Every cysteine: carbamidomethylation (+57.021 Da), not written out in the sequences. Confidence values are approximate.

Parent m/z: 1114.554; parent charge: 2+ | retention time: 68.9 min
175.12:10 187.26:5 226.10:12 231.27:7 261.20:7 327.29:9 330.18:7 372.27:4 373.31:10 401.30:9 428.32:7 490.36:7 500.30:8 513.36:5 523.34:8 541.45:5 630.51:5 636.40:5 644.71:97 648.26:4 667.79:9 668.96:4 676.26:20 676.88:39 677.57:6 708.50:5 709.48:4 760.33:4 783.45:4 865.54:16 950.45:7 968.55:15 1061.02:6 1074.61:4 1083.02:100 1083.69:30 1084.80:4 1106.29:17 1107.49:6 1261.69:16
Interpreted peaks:
m/z 175.12: y1
m/z 708.50: y6
m/z 676.26: y11^2+
m/z 950.45: y16^2+
m/z 231.27: b2
m/z 401.30: b4
m/z 500.30: b5
m/z 373.31: a4
Possible identities:
- TEVAVVYDPM[+15.9949]RNELFTATR (90%)
Share of listed intensity explained: 14% | Bond coverage: 7 of 18 | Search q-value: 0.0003 | Measured neutral mass: 2227.093 Da | Order taken from the database: T1-E2, V6-D8, P9-E13, L14-T18

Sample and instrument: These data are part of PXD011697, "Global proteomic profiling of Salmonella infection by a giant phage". Material from Salmonella phage SPN3US was analysed. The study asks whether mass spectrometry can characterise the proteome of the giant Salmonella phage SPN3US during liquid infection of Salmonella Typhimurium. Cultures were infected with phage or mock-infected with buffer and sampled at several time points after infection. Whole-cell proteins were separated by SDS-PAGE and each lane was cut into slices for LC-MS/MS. Conditions of this sample: material: cells; medium: M9CA medium with glucose. The protein sample was treated with trypsin for digestion. Note that the instrument was Orbitrap Fusion Lumos. Low-resolution MS/MS; allow 0.5 m/z on fragment masses.